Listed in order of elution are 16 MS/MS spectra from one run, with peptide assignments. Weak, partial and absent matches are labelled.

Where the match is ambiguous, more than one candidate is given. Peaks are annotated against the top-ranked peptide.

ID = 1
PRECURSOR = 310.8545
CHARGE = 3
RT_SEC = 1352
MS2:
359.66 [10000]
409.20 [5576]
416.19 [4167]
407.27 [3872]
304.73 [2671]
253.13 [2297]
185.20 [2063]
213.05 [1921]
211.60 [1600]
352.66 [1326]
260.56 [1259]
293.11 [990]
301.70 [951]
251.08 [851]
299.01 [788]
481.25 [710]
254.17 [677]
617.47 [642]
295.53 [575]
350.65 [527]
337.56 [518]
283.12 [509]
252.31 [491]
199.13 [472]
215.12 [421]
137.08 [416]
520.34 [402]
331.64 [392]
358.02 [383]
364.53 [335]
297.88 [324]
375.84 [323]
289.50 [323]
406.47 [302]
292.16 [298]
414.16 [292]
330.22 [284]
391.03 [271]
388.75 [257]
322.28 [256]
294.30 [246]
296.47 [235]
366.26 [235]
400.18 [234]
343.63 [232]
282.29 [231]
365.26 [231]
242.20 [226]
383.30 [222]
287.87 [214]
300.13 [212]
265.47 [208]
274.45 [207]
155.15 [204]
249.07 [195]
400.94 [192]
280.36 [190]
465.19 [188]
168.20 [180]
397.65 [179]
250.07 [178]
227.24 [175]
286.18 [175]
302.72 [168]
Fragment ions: y1+ = 155.15, a2+ = 185.20, b2+ = 213.05, y4++ = 260.56, y6++ = 359.66, y3+ = 383.30, y7-H2O++ = 407.27, y7++ = 416.19, y4+ = 520.34, y5+ = 617.47
ID: VLTPHEVK(+8.01)
Confidence in the match: 99%
Alternatives: -
Modified residues: a heavy SILAC label on K8
Elemental formula: C36[13C]6H71N9[15N]2O12
Explained intensity: 44%
Source protein: Pseudouridine synthase (rluB, A0A0H3K887)
Residues: 228-235
Species: Staphylococcus aureus
Measured neutral mass: 929.542 Da

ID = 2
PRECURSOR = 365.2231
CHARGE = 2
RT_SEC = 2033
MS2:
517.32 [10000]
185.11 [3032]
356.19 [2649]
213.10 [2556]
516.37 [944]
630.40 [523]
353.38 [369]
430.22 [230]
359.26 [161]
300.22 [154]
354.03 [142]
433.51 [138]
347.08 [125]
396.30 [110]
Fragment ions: a2+ = 185.11, b2+ = 213.10, b3+ = 300.22, y4+ = 430.22, y5+ = 517.32, y6+ = 630.40
ID: VISGFAK(+8.01)
Confidence in the match: 98%
Alternatives: -
Modified residues: a heavy SILAC label on K7
Elemental formula: C28[13C]6H56N6[15N]2O9
Explained intensity: 78%
Source protein: Large ribosomal subunit protein uL10 (rplJ, A6QEJ1)
Residues: 95-101
Species: Staphylococcus aureus
Measured neutral mass: 728.432 Da

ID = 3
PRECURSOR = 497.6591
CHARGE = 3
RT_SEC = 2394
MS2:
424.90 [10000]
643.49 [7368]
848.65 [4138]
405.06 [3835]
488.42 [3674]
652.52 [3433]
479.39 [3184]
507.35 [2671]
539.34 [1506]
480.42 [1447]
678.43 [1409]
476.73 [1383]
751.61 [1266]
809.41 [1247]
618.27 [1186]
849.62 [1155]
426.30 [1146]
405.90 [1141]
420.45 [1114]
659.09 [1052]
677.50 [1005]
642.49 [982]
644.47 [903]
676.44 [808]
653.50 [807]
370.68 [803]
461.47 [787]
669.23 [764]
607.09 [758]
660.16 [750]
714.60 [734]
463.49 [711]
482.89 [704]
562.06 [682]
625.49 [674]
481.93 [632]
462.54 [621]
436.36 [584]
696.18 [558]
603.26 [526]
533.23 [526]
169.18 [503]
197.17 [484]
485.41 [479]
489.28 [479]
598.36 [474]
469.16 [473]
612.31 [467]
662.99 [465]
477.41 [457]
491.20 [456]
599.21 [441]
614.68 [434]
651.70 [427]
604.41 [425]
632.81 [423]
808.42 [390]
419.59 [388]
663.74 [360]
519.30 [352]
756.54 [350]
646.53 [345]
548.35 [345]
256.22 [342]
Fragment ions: y2+ = 256.22, b7++ = 370.68, b8++ = 420.45, y8++ = 424.90, y4+ = 426.30, b4+ = 436.36, b9++ = 476.73, a5+ = 479.39, b5+ = 507.35, y5+ = 539.34, b11++ = 562.06, b12++ = 618.27, b6-H2O+ = 625.49, b6+ = 643.49, b6+ M+1 = 644.47, y6+ = 652.52, y6+ M+1 = 653.50, y13++ = 662.99, y7+ = 751.61, y8+ = 848.65, y8+ M+1 = 849.62
ID: R(+10.01)PATAK(+8.01)PVLLGITK(+8.01)
Confidence in the match: 99%
Alternatives: -
Modified residues: a heavy SILAC label on R1, a heavy SILAC label on K6 and a heavy SILAC label on K14
Elemental formula: C49[13C]18H121N11[15N]8O17
Explained intensity: 57%
Source protein: DNA-directed RNA polymerase subunit beta' (rpoC, P60284)
Residues: 1116-1129
Species: Staphylococcus aureus
Measured neutral mass: 1489.955 Da

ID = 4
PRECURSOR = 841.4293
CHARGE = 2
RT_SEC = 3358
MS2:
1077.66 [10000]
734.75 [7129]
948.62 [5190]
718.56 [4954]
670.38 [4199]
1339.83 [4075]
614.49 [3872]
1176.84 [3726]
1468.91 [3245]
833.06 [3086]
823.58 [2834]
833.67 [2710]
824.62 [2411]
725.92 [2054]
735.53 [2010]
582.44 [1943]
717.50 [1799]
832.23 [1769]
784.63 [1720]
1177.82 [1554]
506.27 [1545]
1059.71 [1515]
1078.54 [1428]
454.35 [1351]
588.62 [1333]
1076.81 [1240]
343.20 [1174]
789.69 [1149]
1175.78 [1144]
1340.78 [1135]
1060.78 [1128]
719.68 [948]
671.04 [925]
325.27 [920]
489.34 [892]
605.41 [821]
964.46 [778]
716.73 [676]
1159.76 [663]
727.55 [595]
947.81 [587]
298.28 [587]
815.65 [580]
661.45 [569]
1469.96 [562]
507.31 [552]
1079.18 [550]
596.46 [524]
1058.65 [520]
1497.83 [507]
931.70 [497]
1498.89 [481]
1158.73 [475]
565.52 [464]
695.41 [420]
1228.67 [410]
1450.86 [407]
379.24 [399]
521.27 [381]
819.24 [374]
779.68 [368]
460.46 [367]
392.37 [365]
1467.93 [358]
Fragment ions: y2+ = 298.28, b3-H2O+ = 325.27, b3+ = 343.20, y4+ = 454.35, b4-NH3+ = 489.34, b4+ = 506.27, b4+ M+1 = 507.31, y5-NH3+ = 565.52, y5+ = 582.44, b5+ = 605.41, y11-H2O++ = 661.45, y11++ = 670.38, b6-NH3+ = 717.50, y6+ = 718.56, y6+ M+1 = 719.68, y12-H2O++ = 725.92, y12++ = 734.75, y13++ = 784.63, y7-H2O+ = 815.65, y7+ = 833.67, y8-NH3+ = 931.70, y8+ = 948.62, b8+ = 964.46, y9-H2O+ = 1059.71, y9-H2O+ M+1 = 1060.78, y9+ = 1077.66, y9+ M+1 = 1078.54, y10-H2O+ = 1158.73, y10-NH3+ = 1159.76, y10+ = 1176.84, y10+ M+1 = 1177.82, b10+ = 1228.67, y11+ = 1339.83, y11+ M+1 = 1340.78, y12-H2O+ = 1450.86, y12+ = 1468.91, y12+ M+1 = 1469.96, b13+ = 1497.83, b13+ M+1 = 1498.89
ID: NVEYVEDDK(+8.01)QGVLR(+10.01)
Confidence in the match: 99%
Alternatives: -
Modified residues: a heavy SILAC label on K9 and a heavy SILAC label on R14
Elemental formula: C59[13C]12H114N14[15N]6O26
Explained intensity: 73%
Source protein: Small ribosomal subunit protein uS8 (rpsH, A6QJ78)
Residues: 48-61
Species: Staphylococcus aureus
Measured neutral mass: 1680.844 Da

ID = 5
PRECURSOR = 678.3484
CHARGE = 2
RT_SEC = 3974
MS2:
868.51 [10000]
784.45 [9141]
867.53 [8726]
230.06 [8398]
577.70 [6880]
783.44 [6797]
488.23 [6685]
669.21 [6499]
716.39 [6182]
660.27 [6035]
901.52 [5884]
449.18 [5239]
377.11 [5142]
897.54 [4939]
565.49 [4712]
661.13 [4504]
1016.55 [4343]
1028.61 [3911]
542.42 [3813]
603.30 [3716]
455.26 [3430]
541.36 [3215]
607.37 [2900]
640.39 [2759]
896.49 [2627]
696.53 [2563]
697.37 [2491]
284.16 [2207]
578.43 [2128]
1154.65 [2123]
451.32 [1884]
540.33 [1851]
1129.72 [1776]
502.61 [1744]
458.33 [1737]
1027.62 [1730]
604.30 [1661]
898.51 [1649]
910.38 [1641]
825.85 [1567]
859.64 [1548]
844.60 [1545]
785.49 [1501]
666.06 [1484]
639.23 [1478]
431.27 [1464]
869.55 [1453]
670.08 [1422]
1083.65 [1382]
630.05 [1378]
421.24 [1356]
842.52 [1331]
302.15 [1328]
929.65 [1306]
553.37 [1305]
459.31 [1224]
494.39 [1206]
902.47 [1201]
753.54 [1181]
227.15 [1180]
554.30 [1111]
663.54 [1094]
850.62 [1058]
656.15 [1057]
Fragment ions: b2+ = 227.15, y6++ = 302.15, y4+ = 431.27, y9++ = 451.32, b4+ = 455.26, y5+ = 488.23, y11++ = 565.49, y6+ = 603.30, y6+ M+1 = 604.30, y12++ = 630.05, b6+ = 640.39, parent-H2O++ = 669.21, y7+ = 716.39, b7+ = 753.54, y8+ = 844.60, b8+ = 868.51, b8+ M+1 = 869.55, y9+ = 901.52, y9+ M+1 = 902.47, y10+ = 1016.55, y11+ = 1129.72
ID: PEIDGKLDGGAQR
Confidence in the match: 99%
Alternatives: -
Modified residues: none
Elemental formula: C56H94N18O21
Explained intensity: 36%
Measured neutral mass: 1354.682 Da
Termini: one end was not made by the enzyme

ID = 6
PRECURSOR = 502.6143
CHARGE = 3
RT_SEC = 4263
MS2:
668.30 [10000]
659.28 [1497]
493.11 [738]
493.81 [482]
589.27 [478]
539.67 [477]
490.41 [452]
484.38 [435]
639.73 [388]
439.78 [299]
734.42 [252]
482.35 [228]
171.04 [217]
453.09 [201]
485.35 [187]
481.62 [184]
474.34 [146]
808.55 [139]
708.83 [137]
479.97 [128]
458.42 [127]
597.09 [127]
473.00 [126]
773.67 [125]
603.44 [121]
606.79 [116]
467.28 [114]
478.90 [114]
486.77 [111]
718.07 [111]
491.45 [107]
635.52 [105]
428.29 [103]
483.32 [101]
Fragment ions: b2+ = 171.04, y9++ = 539.67, y10++ = 589.27, y11++ = 639.73, y12-H2O++ = 659.28, y12++ = 668.30
ID: AVGTVIEAELDK(+8.01)SR(+10.01)
Confidence in the match: 90%
Alternatives: -
Modified residues: a heavy SILAC label on K12 and a heavy SILAC label on R14
Elemental formula: C51[13C]12H110N12[15N]6O23
Explained intensity: 70%
Source protein: Translation initiation factor IF-2 (infB, A6QGG8)
Residues: 383-396
Species: Staphylococcus aureus
Measured neutral mass: 1504.821 Da

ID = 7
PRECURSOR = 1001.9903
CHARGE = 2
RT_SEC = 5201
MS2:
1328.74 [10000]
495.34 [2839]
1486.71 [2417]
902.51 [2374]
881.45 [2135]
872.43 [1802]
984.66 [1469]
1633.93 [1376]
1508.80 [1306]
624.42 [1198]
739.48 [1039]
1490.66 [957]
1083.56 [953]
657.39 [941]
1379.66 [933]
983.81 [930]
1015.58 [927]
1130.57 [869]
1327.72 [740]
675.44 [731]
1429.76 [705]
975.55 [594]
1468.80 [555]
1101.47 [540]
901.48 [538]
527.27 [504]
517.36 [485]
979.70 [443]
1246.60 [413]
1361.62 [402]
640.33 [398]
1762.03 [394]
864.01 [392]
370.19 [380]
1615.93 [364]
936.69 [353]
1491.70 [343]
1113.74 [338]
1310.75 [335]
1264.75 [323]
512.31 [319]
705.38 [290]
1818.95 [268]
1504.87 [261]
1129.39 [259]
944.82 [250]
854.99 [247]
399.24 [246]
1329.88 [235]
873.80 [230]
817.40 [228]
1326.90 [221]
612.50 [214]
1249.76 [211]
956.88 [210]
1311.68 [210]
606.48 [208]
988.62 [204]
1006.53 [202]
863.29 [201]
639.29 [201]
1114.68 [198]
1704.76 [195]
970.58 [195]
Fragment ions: b3+ = 370.19, y4+ = 495.34, b4+ = 517.36, y5-H2O+ = 606.48, y5+ = 624.42, b6-H2O+ = 657.39, b6+ = 675.44, y6+ = 739.48, y14++ = 817.40, y15-H2O++ = 872.43, y15++ = 881.45, y7+ = 902.51, b9-H2O+ = 970.58, b9+ = 988.62, y8+ = 1015.58, b10-H2O+ = 1083.56, y9+ = 1130.57, b11-H2O+ = 1246.60, b11+ = 1264.75, y11-H2O+ = 1310.75, y11+ = 1328.74, y11+ M+1 = 1329.88, b12-H2O+ = 1361.62, b12+ = 1379.66, y12+ = 1429.76, y13-H2O+ = 1468.80, y13+ = 1486.71, b13-H2O+ = 1490.66, b13+ = 1508.80, y14-H2O+ = 1615.93, y14+ = 1633.93, b15+ = 1704.76, y15+ = 1762.03, b16+ = 1818.95
ID: IQQFGTPTDIYDEPVNR(+10.01)
Confidence in the match: 99%
Alternatives: -
Modified residues: a heavy SILAC label on R17
Elemental formula: C82[13C]6H133N19[15N]4O30
Explained intensity: 77%
Source protein: Spermidine/putrescine import ATP-binding protein PotA (potA, Q99V03)
Residues: 213-229
Species: Staphylococcus aureus
Measured neutral mass: 2001.966 Da

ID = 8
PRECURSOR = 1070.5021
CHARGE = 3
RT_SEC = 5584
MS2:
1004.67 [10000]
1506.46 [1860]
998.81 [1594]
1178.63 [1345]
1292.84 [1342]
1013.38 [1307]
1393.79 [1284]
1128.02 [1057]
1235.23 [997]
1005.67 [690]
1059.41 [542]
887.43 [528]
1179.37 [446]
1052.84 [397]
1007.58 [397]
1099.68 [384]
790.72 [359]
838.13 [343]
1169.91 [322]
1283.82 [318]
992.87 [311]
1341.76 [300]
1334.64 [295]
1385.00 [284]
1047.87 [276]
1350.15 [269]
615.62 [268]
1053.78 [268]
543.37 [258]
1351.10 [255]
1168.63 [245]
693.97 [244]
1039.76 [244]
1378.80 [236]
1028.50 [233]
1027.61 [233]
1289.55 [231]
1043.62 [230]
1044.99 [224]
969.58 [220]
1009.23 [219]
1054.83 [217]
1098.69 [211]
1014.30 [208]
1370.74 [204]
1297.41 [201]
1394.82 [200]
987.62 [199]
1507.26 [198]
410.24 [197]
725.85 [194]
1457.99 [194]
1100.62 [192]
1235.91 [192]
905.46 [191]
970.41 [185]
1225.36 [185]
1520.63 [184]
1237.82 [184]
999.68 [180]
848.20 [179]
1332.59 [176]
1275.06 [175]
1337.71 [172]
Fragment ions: y16++ = 969.58, y17++ = 1013.38, y19++ = 1128.02
ID: QAPQSDDLTNDSNEDEIEQSLK(+8.01)EPVTYK(+8.01)
Confidence in the match: 85%
Alternatives: something unlisted 15%
Modified residues: a heavy SILAC label on K22 and a heavy SILAC label on K28
Elemental formula: C121[13C]12H209N31[15N]4O56
Explained intensity: 7%
Source protein: Lysostaphin resistance protein A (lyrA, A0A0H3KA40)
Residues: 365-392
Species: Staphylococcus aureus
Measured neutral mass: 3208.484 Da

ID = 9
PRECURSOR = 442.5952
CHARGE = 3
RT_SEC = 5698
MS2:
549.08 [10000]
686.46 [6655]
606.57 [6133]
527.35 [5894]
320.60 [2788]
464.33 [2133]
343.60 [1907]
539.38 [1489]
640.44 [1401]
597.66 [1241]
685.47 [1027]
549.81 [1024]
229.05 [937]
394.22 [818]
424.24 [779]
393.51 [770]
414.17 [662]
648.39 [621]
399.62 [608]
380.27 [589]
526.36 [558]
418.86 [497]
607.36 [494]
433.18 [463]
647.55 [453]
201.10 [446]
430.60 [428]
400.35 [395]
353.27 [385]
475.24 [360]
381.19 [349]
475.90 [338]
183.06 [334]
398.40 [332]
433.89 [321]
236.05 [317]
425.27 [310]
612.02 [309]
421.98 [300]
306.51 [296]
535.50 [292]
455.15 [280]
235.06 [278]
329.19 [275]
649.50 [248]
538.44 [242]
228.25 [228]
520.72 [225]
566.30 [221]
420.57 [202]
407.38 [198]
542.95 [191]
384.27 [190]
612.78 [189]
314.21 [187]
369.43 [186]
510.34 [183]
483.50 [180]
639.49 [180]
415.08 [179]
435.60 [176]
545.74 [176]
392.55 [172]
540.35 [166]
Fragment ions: -
ID: unidentified
Measured neutral mass: 1324.764 Da

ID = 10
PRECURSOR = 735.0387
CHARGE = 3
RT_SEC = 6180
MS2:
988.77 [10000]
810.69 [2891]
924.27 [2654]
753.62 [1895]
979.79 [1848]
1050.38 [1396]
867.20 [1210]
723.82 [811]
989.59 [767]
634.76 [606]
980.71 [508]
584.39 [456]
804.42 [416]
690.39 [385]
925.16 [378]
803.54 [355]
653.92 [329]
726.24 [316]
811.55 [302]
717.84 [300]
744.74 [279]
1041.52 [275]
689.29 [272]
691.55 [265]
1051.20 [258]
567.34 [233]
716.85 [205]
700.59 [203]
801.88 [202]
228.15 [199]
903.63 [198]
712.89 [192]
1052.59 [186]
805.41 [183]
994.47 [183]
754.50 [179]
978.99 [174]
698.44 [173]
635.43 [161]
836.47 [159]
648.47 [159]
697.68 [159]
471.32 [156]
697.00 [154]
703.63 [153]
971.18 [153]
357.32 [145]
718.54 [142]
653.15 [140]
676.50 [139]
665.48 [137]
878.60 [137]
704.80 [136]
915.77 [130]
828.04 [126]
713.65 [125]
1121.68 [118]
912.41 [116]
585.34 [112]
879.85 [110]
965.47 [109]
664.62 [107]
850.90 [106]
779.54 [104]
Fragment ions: b5-NH3+ = 567.34, b5+ = 584.39, b5+ M+1 = 585.34, b12++ = 634.76, y13++ = 753.62, y14++ = 810.69, y15++ = 867.20, y16++ = 924.27, y17-H2O++ or y17-NH3++ = 979.79, y17++ = 988.77, y8+ = 1050.38, y8+ M+1 = 1051.20
ID: NIENLNPGDSVDHFFLVHK(+8.01)
Confidence in the match: 99%
Alternatives: -
Modified residues: a heavy SILAC label on K19
Elemental formula: C93[13C]6H147N25[15N]2O30
Explained intensity: 67%
Source protein: Cmp binding factor 1 (NWMN_1734, A0A0H3KHB0)
Residues: 3-21
Species: Staphylococcus aureus
Measured neutral mass: 2202.094 Da

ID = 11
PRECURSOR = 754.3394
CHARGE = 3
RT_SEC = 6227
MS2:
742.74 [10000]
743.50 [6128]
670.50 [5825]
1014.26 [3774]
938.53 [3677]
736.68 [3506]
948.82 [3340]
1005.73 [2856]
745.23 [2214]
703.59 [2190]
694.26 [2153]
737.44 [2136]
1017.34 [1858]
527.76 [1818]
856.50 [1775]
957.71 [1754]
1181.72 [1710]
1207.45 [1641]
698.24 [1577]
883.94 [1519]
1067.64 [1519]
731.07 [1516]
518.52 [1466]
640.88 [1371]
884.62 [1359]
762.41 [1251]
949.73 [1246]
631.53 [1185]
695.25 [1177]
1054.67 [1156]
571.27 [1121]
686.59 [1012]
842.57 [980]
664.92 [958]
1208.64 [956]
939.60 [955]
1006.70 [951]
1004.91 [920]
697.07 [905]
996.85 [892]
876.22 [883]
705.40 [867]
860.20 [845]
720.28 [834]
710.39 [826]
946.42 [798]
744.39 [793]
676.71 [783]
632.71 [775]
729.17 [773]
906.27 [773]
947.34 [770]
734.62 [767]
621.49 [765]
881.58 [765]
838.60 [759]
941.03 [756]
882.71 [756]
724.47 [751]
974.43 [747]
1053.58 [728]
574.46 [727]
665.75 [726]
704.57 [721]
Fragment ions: y10++ = 527.76, y5+ = 571.27, b5-NH3+ = 574.46, y6+ = 686.59, b12++ = 703.59, b6+ = 720.28, y8-H2O+ = 838.60, y8+ = 856.50, y9+ or y17++ = 957.71, b18++ = 996.85, y18++ = 1014.26, y10+ = 1054.67, b10+ = 1207.45, b10+ M+1 = 1208.64
ID: AYLENEEEDNPTIGDMIGDK(+8.01)
Confidence in the match: 90%
Alternatives: -
Modified residues: a heavy SILAC label on K20
Elemental formula: C88[13C]6H145N21[15N]2O39S
Explained intensity: 20%
Source protein: Small ribosomal subunit protein bS1 (rpsA, Q99U14)
Residues: 366-385
Species: Staphylococcus aureus
Measured neutral mass: 2259.996 Da

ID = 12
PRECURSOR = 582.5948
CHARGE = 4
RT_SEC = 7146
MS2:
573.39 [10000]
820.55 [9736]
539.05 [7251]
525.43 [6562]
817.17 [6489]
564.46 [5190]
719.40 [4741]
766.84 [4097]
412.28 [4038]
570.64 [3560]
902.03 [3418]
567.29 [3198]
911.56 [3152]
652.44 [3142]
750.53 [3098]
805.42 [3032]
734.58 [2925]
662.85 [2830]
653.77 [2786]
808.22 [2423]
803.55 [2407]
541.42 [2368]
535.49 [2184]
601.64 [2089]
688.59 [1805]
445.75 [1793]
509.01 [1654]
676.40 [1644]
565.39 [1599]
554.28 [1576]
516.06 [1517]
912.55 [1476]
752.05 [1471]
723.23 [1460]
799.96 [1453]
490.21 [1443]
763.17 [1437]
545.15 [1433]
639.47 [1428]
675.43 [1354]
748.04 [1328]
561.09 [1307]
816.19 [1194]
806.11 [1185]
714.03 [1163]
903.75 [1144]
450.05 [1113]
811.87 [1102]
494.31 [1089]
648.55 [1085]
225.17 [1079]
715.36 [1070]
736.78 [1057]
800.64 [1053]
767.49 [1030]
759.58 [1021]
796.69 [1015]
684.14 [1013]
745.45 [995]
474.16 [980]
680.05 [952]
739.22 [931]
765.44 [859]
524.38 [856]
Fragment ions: y3+ = 412.28, y4+ = 525.43, b6+ = 676.40, y5+ = 688.59, b13++ = 719.40, b14++ = 763.17, y6+ = 803.55, b15++ = 820.55, b16++ = 902.03, b8+ = 903.75
ID: K(+8.01)LAELINIK(+8.01)PSTLSDYLNLR(+10.01)
Confidence in the match: 99%
Alternatives: -
Modified residues: a heavy SILAC label on K1, a heavy SILAC label on K9 and a heavy SILAC label on R20
Elemental formula: C86[13C]18H177N19[15N]8O31
Explained intensity: 24%
Source protein: Phage cI-like repressor (NWMN_1921, A0A0H3KDZ7)
Residues: 26-45
Species: Staphylococcus aureus
Measured neutral mass: 2326.350 Da

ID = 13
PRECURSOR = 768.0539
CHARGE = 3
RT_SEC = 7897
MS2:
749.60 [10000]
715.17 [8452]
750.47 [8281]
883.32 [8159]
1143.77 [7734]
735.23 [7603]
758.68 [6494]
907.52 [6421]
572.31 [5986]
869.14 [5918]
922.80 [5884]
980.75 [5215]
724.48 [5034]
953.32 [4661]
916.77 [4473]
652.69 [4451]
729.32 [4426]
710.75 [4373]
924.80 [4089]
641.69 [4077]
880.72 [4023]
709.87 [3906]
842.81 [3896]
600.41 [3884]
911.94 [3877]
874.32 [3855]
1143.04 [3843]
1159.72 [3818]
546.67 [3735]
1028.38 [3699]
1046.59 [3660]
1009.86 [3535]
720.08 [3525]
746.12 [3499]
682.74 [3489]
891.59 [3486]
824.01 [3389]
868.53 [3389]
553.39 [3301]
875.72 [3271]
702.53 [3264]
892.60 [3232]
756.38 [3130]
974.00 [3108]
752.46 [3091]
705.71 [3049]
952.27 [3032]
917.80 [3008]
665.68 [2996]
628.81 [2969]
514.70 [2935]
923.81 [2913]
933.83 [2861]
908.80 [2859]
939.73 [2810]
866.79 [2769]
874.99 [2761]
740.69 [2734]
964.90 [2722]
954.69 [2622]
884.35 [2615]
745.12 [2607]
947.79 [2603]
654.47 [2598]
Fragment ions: y11++ = 572.31, y6+ = 600.41, b13++ or y12++ = 628.81, b14++ = 710.75, b15++ = 746.12, b18++ = 916.77, b19++ = 952.27, y10+ or b11+ = 1046.59, y11+ = 1143.77, b12+ = 1159.72
ID: QSQAATASATELPYAVLEAMGGK(+8.01)
Confidence in the match: 55%
Alternatives: something unlisted 45%
Measured neutral mass: 2301.140 Da

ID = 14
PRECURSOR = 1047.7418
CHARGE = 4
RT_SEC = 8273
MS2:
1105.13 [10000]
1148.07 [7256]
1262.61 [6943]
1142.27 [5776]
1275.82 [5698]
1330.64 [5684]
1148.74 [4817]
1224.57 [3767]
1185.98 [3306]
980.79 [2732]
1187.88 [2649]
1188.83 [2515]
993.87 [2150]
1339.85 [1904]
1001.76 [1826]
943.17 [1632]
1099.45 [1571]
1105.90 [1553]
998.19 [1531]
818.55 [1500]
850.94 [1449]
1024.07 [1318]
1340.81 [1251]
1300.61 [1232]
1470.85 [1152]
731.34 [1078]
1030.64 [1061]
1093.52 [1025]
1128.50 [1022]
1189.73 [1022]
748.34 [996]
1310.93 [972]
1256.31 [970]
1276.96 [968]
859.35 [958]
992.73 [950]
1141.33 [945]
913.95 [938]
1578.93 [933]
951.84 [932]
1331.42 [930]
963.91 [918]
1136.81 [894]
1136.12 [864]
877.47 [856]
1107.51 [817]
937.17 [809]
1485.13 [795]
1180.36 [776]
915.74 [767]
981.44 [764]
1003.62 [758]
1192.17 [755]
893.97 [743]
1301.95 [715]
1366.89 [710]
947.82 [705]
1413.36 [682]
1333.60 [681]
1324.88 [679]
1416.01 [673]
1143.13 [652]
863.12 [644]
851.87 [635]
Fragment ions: y6+ = 731.34, b7+ = 748.34, b8-H2O+ = 859.35, b8+ = 877.47, y15++ = 915.74, y26+++ = 980.79, y19++ = 1093.52, b22++ = 1180.36, y10+ = 1187.88, y11+ = 1300.61, y23++ = 1310.93, y12+ = 1416.01, y13+ = 1578.93
ID: AEGFDDIEWGEDFGAPHETAIANHYDLPVFITNYPTK(+8.01)
Confidence in the match: 80%
Alternatives: something unlisted 20%
Measured neutral mass: 4186.938 Da

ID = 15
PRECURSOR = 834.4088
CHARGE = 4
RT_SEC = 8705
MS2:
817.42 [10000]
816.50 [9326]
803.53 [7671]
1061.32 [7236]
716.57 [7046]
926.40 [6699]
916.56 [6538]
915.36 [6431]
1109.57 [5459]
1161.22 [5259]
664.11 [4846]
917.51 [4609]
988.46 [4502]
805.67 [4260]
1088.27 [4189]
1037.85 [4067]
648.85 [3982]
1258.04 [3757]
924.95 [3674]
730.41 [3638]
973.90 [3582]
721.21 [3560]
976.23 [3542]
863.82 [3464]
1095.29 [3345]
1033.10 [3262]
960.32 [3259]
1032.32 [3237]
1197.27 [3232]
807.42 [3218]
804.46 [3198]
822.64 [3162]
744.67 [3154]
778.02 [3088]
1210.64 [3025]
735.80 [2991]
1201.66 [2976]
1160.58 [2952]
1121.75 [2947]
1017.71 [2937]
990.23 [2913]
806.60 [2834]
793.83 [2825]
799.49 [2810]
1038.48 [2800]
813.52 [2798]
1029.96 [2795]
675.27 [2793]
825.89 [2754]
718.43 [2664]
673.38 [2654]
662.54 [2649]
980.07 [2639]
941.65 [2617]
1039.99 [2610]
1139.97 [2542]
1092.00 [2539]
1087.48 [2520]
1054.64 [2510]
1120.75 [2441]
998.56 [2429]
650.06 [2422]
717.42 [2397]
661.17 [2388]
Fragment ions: a6+ = 673.38, y6+ = 716.57, y6+ M+1 = 717.42, y7+ = 803.53, y7+ M+1 = 804.46, y8+ = 916.56, y8+ M+1 = 917.51, b17++ = 926.40, y18++ = 976.23, y9-NH3+ or y28+++ = 998.56, b19++ = 1032.32, y20++ = 1061.32, b22++ = 1160.58, y11+ or y23++ = 1201.66
ID: NLNPDFTMGHSLGEYSSLVAADVLSFEDAVK(+8.01)
Confidence in the match: 80%
Alternatives: something unlisted 20%
Measured neutral mass: 3333.606 Da

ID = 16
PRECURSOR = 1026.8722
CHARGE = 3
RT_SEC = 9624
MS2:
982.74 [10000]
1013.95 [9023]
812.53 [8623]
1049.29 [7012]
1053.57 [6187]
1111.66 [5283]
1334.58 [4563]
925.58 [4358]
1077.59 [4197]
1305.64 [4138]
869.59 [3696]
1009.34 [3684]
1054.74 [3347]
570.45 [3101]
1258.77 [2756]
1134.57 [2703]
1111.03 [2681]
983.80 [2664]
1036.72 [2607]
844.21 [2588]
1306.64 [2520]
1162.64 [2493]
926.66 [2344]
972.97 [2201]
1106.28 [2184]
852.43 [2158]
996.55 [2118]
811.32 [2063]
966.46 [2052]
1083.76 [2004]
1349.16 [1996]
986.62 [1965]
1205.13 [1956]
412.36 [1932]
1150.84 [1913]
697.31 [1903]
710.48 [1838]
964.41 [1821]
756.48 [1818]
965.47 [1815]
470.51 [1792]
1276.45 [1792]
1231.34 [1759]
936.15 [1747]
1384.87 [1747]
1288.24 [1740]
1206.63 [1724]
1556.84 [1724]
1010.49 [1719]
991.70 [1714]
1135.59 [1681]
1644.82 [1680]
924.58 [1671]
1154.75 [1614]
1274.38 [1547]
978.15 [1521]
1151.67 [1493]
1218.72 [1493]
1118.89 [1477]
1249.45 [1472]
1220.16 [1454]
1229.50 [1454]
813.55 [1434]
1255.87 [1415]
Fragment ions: b7+ = 756.48, y7+ = 812.53, y7+ M+1 = 813.55, y15++ = 844.21, b8-NH3+ = 852.43, b8+ = 869.59, y8+ = 925.58, y8+ M+1 = 926.66, b9+ = 982.74, b9+ M+1 = 983.80, y18++ = 1013.95, y19++ = 1049.29, b10+ = 1053.57, b10+ M+1 = 1054.74, b20++ = 1077.59, y10+ = 1111.66, b23++ = 1255.87, y11+ = 1258.77, b24++ = 1305.64, y14-NH3+ = 1556.84
ID: AVENVNEIIAPEIIEGEFSVLDQVSIDK(+8.01)
Confidence in the match: 90%
Alternatives: -
Modified residues: a heavy SILAC label on K28
Elemental formula: C130[13C]6H220N30[15N]2O48
Explained intensity: 49%
Source protein: Enolase (eno, A6QF85)
Residues: 67-94
Species: Staphylococcus aureus
Measured neutral mass: 3077.595 Da

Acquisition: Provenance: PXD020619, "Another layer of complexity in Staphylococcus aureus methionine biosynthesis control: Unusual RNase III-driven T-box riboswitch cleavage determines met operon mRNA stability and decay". Species: Staphylococcus aureus subsp. aureus str. Newman. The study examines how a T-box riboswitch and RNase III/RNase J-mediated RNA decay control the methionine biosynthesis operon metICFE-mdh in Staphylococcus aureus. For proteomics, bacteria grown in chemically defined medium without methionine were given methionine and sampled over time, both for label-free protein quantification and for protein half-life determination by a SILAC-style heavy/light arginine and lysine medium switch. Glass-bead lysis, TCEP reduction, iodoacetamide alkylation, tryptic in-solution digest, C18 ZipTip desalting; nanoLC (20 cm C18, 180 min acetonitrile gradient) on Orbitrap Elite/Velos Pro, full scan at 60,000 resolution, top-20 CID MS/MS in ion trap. The digest was prepared with trypsin. Frag. method: CID. Fragments were measured at unit resolution, so match them within 0.5 m/z.